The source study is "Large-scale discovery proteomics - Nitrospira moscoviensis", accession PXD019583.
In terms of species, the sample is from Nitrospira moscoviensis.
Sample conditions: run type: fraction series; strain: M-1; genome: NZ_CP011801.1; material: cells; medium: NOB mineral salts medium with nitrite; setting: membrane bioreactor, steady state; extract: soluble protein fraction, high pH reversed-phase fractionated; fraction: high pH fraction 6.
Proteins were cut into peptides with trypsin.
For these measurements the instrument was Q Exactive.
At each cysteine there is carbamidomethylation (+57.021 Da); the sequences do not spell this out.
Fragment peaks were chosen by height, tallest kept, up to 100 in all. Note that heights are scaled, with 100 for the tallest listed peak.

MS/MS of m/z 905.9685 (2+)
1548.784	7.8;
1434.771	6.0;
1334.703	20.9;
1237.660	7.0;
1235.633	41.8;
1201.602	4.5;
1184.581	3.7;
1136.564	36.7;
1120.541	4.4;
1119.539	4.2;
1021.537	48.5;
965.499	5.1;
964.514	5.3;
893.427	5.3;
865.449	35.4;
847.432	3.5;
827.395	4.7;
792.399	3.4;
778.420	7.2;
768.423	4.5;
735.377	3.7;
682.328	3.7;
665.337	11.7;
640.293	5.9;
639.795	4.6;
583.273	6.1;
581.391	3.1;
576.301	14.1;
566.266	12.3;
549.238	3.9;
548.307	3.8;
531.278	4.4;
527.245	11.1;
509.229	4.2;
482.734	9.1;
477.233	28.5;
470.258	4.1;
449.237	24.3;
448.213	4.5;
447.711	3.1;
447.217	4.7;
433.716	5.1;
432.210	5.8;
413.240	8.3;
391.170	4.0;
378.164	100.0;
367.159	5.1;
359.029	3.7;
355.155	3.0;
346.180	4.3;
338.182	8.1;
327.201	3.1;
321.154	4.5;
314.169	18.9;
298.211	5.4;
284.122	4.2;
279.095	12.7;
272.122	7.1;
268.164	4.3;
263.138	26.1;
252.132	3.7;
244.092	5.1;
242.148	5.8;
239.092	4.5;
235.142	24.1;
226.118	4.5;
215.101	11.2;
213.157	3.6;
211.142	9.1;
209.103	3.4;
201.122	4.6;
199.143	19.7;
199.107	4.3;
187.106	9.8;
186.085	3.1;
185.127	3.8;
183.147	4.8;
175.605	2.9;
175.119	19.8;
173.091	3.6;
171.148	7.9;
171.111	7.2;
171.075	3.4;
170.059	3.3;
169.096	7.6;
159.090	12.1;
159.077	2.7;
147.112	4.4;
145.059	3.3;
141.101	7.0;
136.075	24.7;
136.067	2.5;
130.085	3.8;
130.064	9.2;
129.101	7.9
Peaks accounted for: y1 175.119; y2 338.182; y4 566.266; y5 665.337; y6 778.420; y7 865.449; y8 964.514; y9 1021.537; y10 1136.564; y11 1235.633; y12 1334.703; y14 1548.784; b2 263.138; b3 378.164; b4 477.233; b5 576.301; y2-NH3 321.154; y4-NH3 549.238; y10-NH3 1119.539; a2 235.142; a4 449.237; a5 548.307; internal VS-H2O 169.096; internal VV-CO 171.148; internal VS 187.106; internal VV 199.143; internal SL 201.122; internal LV 213.157; internal DV 215.101; internal VDG 272.122; internal YD 279.095; internal VVV 298.211; internal DVV 314.169; internal LVN 327.201; internal DVVV 413.240; immonium Y 136.075; y10-NH3 13C 1120.541
Best hit: VYDVVVDGVSLVNNYR
Assignment confidence: 99%
Modified residues: none | Calculated mass: 1809.9261 Da | Share of listed intensity explained: 69% | Cleavages seen: 13 of 15 | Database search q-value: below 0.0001 | Source protein: Putative ABC transporter, auxiliary component, ATP-dependent toluene efflux transporter (NITMOv2_0724, A0A0K2G898) | Observed mass: 1809.922 Da | Order not shown by the fragments: V1-Y2